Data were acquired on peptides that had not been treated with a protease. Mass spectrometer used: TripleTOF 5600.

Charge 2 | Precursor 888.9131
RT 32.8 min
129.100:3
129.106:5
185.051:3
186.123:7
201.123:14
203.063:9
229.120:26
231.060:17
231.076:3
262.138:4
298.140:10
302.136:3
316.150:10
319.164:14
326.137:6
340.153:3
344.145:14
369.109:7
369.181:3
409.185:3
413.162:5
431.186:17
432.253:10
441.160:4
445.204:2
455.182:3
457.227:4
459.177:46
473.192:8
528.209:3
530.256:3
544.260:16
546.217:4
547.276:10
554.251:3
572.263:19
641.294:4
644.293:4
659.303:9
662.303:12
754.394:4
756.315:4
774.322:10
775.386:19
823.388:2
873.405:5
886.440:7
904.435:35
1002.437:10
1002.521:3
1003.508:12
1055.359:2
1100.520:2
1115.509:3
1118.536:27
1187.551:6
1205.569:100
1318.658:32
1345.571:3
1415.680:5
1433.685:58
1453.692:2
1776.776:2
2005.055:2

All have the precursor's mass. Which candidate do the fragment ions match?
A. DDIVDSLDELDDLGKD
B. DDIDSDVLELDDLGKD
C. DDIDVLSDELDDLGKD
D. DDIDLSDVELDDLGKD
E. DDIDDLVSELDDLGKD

Answer: D
Looking at matched b and y ions, we get 14 for A, 17 for B, 16 for C, 22 for D and 16 for E.

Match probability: 99%
Fragment assignments:
y2	262.138
y3	319.164
y4	432.253
y5	547.276
y6	662.303
y7	775.386
y8	904.435
y9	1003.508
y10	1118.536
y11	1205.569
y12	1318.658
y13	1433.685
b2	231.060
b3	344.145
b4	459.177
b5	572.263
b6	659.303
b7	774.322
b8	873.405
b9	1002.437
b10	1115.509
b12	1345.571
y3-NH3	302.136
y5-NH3	530.256
y6-H2O	644.293
y8-H2O	886.440
y10-H2O	1100.520
y11-H2O	1187.551
y13-H2O	1415.680
b3-H2O	326.137
b4-H2O	441.160
b5-H2O	554.251
b6-H2O	641.294
b7-H2O	756.315
a2	203.063
a3	316.150
a4	431.186
a5	544.260
internal GK	186.123
internal LS	201.123
internal DI	229.120
internal DIDL	457.227
internal ELDD	473.192